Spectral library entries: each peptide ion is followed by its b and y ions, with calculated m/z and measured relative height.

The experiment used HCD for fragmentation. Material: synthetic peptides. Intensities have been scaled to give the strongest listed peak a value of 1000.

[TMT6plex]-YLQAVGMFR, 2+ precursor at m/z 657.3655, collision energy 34
- mass:175.12 rel:1000 id:y1+
- mass:305.16 rel:710 id:y5++
- mass:322.19 rel:100 id:y2+
- mass:393.23 rel:940 id:b1+
- mass:453.23 rel:40 id:y3+
- mass:506.32 rel:510 id:b2+
- mass:510.25 rel:250 id:y4+
- mass:609.32 rel:190 id:y5+
- mass:634.38 rel:590 id:b3+
- mass:680.35 rel:330 id:y6+
- mass:705.41 rel:710 id:b4+
- mass:804.48 rel:450 id:b5+
- mass:808.41 rel:450 id:y7+
- mass:861.50 rel:690 id:b6+
- mass:921.50 rel:610 id:y8+
- mass:992.54 rel:410 id:b7+
- mass:1139.61 rel:210 id:b8+

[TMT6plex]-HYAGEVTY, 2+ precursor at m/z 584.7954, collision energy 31
- mass:182.08 rel:260 id:y1+
- mass:283.13 rel:370 id:y2+
- mass:329.68 rel:100 id:b4++
- mass:367.23 rel:90 id:b1+
- mass:394.20 rel:570 id:b5++
- mass:443.73 rel:130 id:b6++
- mass:530.29 rel:140 id:b2+
- mass:601.33 rel:190 id:b3+
- mass:658.35 rel:100 id:b4+
- mass:787.39 rel:1000 id:b5+
- mass:886.46 rel:410 id:b6+
- mass:987.51 rel:70 id:b7+

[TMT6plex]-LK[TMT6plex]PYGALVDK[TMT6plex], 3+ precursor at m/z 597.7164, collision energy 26
- mass:343.25 rel:150 id:b1+
- mass:350.76 rel:770 id:b2++
- mass:376.28 rel:680 id:y1+
- mass:480.82 rel:330 id:b4++
- mass:491.30 rel:500 id:y2+
- mass:509.33 rel:120 id:b5++
- mass:544.85 rel:590 id:b6++
- mass:546.32 rel:140 id:y8++
- mass:590.37 rel:590 id:y3+
- mass:601.39 rel:1000 id:b7++
- mass:650.92 rel:600 id:b8++
- mass:700.51 rel:110 id:b2+
- mass:703.46 rel:210 id:y4+
- mass:708.44 rel:730 id:b9++
- mass:724.95 rel:320 id:y9++
- mass:774.49 rel:70 id:y5+
- mass:831.51 rel:160 id:y6+
- mass:1091.63 rel:310 id:y8+

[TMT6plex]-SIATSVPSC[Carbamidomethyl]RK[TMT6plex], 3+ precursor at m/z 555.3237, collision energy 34
- mass:266.69 rel:113 id:y2++
- mass:317.20 rel:484 id:b1+
- mass:376.28 rel:581 id:y1+
- mass:430.29 rel:210 id:b2+
- mass:438.75 rel:581 id:y5++
- mass:488.28 rel:97 id:y6++
- mass:501.32 rel:355 id:b3+
- mass:531.80 rel:161 id:y7++
- mass:582.32 rel:242 id:y8++
- mass:602.37 rel:355 id:b4+
- mass:617.84 rel:919 id:y9++
- mass:644.85 rel:177 id:b10++
- mass:674.38 rel:581 id:y10++
- mass:689.40 rel:1000 id:b5+
- mass:788.47 rel:516 id:b6+
- mass:876.49 rel:516 id:y5+

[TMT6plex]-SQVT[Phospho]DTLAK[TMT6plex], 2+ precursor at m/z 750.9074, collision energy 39
- mass:317.20 rel:470 id:b1+
- mass:376.28 rel:1000 id:y1+
- mass:445.26 rel:800 id:b2+
- mass:447.31 rel:530 id:y2+
- mass:544.33 rel:300 id:b3+
- mass:560.40 rel:250 id:y3+
- mass:661.44 rel:700 id:y4+
- mass:776.47 rel:250 id:y5+

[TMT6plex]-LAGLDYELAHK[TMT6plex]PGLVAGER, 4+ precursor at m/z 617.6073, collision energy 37
- mass:175.12 rel:210 id:y1+
- mass:304.16 rel:20 id:y2+
- mass:343.25 rel:100 id:b1+
- mass:361.18 rel:50 id:y3+
- mass:399.73 rel:70 id:y8++
- mass:414.29 rel:80 id:b2+
- mass:431.59 rel:50 id:y10+++
- mass:432.22 rel:80 id:y4+
- mass:471.31 rel:140 id:b3+
- mass:492.97 rel:20 id:y12+++
- mass:531.29 rel:80 id:y5+
- mass:535.98 rel:20 id:y13+++
- mass:557.33 rel:160 id:b11+++
- mass:578.36 rel:450 id:y9++
- mass:584.40 rel:140 id:b4+
- mass:608.69 rel:20 id:b13+++
- mass:644.37 rel:40 id:y6+
- mass:646.38 rel:60 id:b14+++
- mass:646.89 rel:470 id:y10++
- mass:656.86 rel:50 id:b10++
- mass:682.40 rel:470 id:y11++
- mass:685.38 rel:10 id:y17+++
- mass:699.42 rel:850 id:b5+
- mass:701.39 rel:130 id:y7+
- mass:738.95 rel:270 id:y12++
- mass:798.45 rel:1000 id:y8+
- mass:803.47 rel:140 id:y13++
- mass:835.49 rel:40 id:b11++
- mass:862.49 rel:250 id:b6+
- mass:885.00 rel:50 id:y14++
- mass:942.51 rel:30 id:y15++
- mass:991.53 rel:480 id:b7+
- mass:1104.61 rel:100 id:b8+
- mass:1155.70 rel:20 id:y9+
- mass:1175.65 rel:180 id:b9+

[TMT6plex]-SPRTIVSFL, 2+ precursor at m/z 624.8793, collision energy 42
- mass:132.10 rel:415 id:y1+
- mass:279.17 rel:906 id:y2+
- mass:317.20 rel:1000 id:b1+
- mass:336.21 rel:830 id:b4++
- mass:366.20 rel:76 id:y3+
- mass:392.75 rel:623 id:b5++
- mass:414.26 rel:57 id:b2+
- mass:442.28 rel:472 id:b6++
- mass:465.27 rel:19 id:y4+
- mass:485.80 rel:943 id:b7++
- mass:559.33 rel:377 id:b8++
- mass:570.36 rel:94 id:b3+
- mass:671.40 rel:94 id:b4+
- mass:784.49 rel:170 id:b5+
- mass:835.50 rel:19 id:y7+
- mass:883.56 rel:94 id:b6+
- mass:932.56 rel:472 id:y8+
- mass:970.59 rel:208 id:b7+
- mass:1117.66 rel:19 id:b8+

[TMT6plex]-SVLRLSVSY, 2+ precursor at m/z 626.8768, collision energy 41
- mass:182.08 rel:591 id:y1+
- mass:269.11 rel:500 id:y2+
- mass:317.20 rel:295 id:b1+
- mass:343.23 rel:545 id:b4++
- mass:399.77 rel:45 id:b5++
- mass:416.27 rel:1000 id:b2+
- mass:443.29 rel:250 id:b6++
- mass:492.82 rel:114 id:b7++
- mass:529.35 rel:909 id:b3+
- mass:536.34 rel:273 id:b8++
- mass:724.40 rel:91 id:y6+
- mass:798.54 rel:91 id:b5+
- mass:837.48 rel:205 id:y7+
- mass:885.57 rel:159 id:b6+
- mass:936.55 rel:295 id:y8+

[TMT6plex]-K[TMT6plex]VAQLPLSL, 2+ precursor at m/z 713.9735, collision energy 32
- mass:219.13 rel:70 id:y2+
- mass:332.22 rel:20 id:y3+
- mass:429.27 rel:200 id:y4+
- mass:443.30 rel:540 id:b4++
- mass:499.84 rel:1000 id:b5++
- mass:542.35 rel:30 id:y5+
- mass:548.37 rel:200 id:b6++
- mass:587.43 rel:50 id:b1+
- mass:604.91 rel:480 id:b7++
- mass:648.43 rel:250 id:b8++
- mass:686.50 rel:30 id:b2+
- mass:757.53 rel:50 id:b3+
- mass:885.59 rel:200 id:b4+
- mass:998.68 rel:260 id:b5+

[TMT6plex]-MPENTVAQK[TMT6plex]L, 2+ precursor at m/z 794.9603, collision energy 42
- mass:132.10 rel:30 id:y1+
- mass:361.21 rel:1000 id:b1+
- mass:458.26 rel:20 id:b2+
- mass:489.36 rel:340 id:y2+
- mass:587.31 rel:130 id:b3+
- mass:614.86 rel:60 id:y9++
- mass:617.42 rel:230 id:y3+
- mass:688.46 rel:400 id:y4+
- mass:701.35 rel:130 id:b4+
- mass:787.52 rel:110 id:y5+
- mass:802.40 rel:170 id:b5+
- mass:888.57 rel:60 id:y6+
- mass:901.47 rel:110 id:b6+
- mass:972.50 rel:80 id:b7+
- mass:1002.61 rel:100 id:y7+
- mass:1100.56 rel:40 id:b8+
- mass:1228.71 rel:180 id:y9+

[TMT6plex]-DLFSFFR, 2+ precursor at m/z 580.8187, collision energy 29
- mass:175.12 rel:1000 id:y1+
- mass:322.19 rel:80 id:y2+
- mass:345.20 rel:550 id:b1+
- mass:458.28 rel:180 id:b2+
- mass:469.26 rel:50 id:y3+
- mass:556.29 rel:70 id:y4+
- mass:605.35 rel:240 id:b3+
- mass:692.38 rel:480 id:b4+
- mass:703.36 rel:170 id:y5+
- mass:816.44 rel:400 id:y6+
- mass:839.45 rel:610 id:b5+
- mass:986.52 rel:310 id:b6+